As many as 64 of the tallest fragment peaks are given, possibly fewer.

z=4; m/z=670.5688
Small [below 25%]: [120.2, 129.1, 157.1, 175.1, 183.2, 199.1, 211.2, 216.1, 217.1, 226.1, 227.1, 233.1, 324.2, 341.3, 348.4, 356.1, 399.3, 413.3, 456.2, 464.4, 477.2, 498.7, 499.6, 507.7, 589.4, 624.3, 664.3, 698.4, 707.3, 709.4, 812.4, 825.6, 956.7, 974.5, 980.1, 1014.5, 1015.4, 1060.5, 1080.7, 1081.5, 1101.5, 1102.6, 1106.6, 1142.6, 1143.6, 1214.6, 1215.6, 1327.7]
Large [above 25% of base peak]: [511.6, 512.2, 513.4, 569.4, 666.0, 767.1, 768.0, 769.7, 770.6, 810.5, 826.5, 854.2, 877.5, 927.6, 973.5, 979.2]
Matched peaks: 120.2 imm F, 157.1 y1-H2O, 175.1 y1, 199.1 b2-NH3, 216.1 b2, 477.2 y4 or b5, 624.3 b6, 666.0 prec-H2O^4, 707.3 y6, 767.1 y14^2, 810.5 y15^2, 826.5 b8, 854.2 y16^2, 877.5 y8, 927.6 y17^2, 973.5 b9, 974.5 b9 M+1, 979.2 y18^2, 1060.5 b10, 1106.6 y10
Best hit: SKGFGFVCFSSPEEATKAVTEMNGR (firm, 99%)
Modifications: none; Calculated monoisotopic mass: 2678.2469 Da; Precursor mass error: -0.3 ppm; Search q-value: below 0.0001; Neutral mass: 2678.246 Da

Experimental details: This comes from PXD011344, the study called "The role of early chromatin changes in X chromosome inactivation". Biological source: Mus musculus. The sample: strain: TX1072 female embryonic stem cell line or derived clone; material: embryonic stem cell nuclear extract; extract: anti-FLAG immunoprecipitation, on-bead digest. The proteins were cleaved with trypsin. Acquisition: HCD on Orbitrap Fusion. Fragment m/z values are accurate only to about 0.5.